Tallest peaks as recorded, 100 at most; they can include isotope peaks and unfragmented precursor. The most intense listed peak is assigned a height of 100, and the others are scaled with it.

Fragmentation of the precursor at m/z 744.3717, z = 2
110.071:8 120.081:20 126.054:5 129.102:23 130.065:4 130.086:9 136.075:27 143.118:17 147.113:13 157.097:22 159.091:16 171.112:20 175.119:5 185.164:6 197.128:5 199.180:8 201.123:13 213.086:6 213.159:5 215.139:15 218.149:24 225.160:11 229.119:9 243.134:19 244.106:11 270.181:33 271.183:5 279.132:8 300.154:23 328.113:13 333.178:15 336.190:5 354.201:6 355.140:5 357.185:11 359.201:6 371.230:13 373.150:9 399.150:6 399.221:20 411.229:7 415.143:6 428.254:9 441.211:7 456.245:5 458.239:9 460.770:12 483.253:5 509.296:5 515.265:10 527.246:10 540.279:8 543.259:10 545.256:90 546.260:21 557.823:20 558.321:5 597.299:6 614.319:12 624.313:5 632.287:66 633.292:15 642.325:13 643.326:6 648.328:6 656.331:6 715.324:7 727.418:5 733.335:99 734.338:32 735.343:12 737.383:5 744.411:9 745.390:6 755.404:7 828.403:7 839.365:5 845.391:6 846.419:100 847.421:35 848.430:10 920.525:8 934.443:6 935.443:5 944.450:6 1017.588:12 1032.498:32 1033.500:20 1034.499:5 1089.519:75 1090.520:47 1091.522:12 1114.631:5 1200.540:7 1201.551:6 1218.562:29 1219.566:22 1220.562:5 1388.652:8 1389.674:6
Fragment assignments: {"129.102": "a2", "130.086": "y1-NH3", "143.118": "int(GL-CO)", "147.113": "y1", "157.097": "b2", "159.091": "W immonium", "171.112": "int(GL)", "197.128": "int(LT-H2O)", "201.123": "y2-NH3", "213.086": "int(PD)", "215.139": "int(LT)", "218.149": "y2", "243.134": "int(LE)", "244.106": "int(GW)", "270.181": "b3", "271.183": "b3 iso1", "300.154": "int(GLE)", "328.113": "int(PDD)", "333.178": "y3", "355.140": "int(EGW-H2O)", "371.230": "a4", "373.150": "int(EGW)", "399.150": "int(PDDA)", "399.221": "b4", "415.143": "int(SPDD)", "456.245": "b5", "458.239": "int(GWLT)", "527.246": "y5-H2O", "545.256": "y5", "546.260": "y5 iso1", "624.313": "b6-H2O", "632.287": "y6", "633.292": "y6 iso1", "642.325": "b6", "643.326": "b6 iso1", "715.324": "y7-H2O", "727.418": "a7", "733.335": "y7", "734.338": "y7 iso1", "735.343": "y7 iso2", "755.404": "b7", "828.403": "y8-H2O", "846.419": "y8", "847.421": "y8 iso1", "848.430": "y8 iso2", "1032.498": "y9", "1033.500": "y9 iso1", "1034.499": "y9 iso2", "1089.519": "y10", "1090.520": "y10 iso1", "1091.522": "y10 iso2", "1218.562": "y11", "1219.566": "y11 iso1", "1220.562": "y11 iso2"}
Candidate sequences:
1) VGLEGWLTSPDDAK (confidence 99%)
PTMs: none | Chemical formula: C66H102N16O23 | Intensity explained: 76% | Bond coverage: 11 of 13 | Protein match: Neprilysin-2 (100115299, A0A7M7H5N6) | Position in protein: 31-44 | Species: Nasonia vitripennis | Order taken from the database: V1-G2, P10-D11

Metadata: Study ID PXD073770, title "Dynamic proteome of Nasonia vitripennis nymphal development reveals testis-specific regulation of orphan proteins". The sample was taken from Nasonia vitripennis. Digest: trypsin. MS/MS acquired on Q Exactive HF.